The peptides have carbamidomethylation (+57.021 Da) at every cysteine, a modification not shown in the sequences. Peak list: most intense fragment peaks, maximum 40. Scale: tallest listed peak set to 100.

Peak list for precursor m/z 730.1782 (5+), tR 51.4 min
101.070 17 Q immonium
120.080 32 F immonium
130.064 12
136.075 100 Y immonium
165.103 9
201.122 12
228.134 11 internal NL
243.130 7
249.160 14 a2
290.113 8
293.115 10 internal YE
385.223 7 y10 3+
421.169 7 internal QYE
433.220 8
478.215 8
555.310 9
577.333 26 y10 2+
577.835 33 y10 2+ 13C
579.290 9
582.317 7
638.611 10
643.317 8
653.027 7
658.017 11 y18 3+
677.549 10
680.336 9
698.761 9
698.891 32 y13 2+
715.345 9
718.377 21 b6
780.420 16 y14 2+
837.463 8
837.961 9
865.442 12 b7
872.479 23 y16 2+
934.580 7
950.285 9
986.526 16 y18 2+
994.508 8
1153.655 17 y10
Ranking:
1. LYNLDVFQYELYNPMALYGSVPVLLAHNPHR (0.60)
Precursor neutral mass: 3645.855 Da

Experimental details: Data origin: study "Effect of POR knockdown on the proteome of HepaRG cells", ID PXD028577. Taxonomy: Homo sapiens. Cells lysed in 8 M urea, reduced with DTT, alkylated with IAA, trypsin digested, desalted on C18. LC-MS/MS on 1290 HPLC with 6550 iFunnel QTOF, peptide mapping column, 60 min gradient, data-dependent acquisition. Experimental condition: strain: HepaRG; material: differentiated HepaRG cells; genotype: vector control. Proteins were subjected to digestion with trypsin. Instrument | 6550 iFunnel Q-TOF LC/MS.